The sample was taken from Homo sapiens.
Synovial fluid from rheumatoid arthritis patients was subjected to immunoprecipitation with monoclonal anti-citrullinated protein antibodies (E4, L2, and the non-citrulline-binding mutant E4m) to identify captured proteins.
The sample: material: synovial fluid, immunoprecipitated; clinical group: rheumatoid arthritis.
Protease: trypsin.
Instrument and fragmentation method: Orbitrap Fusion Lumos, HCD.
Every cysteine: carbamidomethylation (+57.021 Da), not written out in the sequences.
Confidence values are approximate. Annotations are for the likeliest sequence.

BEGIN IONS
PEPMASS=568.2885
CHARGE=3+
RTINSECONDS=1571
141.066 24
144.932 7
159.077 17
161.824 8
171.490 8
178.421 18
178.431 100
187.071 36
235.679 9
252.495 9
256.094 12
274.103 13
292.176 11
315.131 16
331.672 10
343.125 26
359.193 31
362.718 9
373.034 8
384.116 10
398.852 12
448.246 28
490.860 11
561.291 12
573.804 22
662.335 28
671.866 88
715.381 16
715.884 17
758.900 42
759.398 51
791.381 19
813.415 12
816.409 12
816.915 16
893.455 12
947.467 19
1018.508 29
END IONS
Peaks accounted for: 359.193 [y3 +PS[Formyl]K] | 561.291 [y5 +TT] | 662.335 [y6 +T] | 331.672 [y6++] | 791.381 [y7 +E] | 947.467 [y9 +GV] | 1018.508 [y10 +A] | 573.804 [y11++ +K] | 671.866 [y13++ +PV] | 715.381 [y14++ +S] | 758.900 [y15++ +S] | 816.409 [y16++ +D] | 187.071 [b2 +AD] | 274.103 [b3 +S] | 813.415 [b9] | 256.094 [b3-H2O] | 343.125 [b4-H2O] | 159.077 [a2] | 715.884 [y14++ 13C] | 759.398 [y15++ 13C] | 816.915 [y16++ 13C]
Best match: ADSSPVKAGVETTTPS[Formyl]K - 85%
Modifications: formylation on S16; Share of listed intensity explained: 64%; Backbone bonds with an ion: 12 of 16; Observed mass: 1701.844 Da; Order not shown by the fragments: P5-V6, P15-K17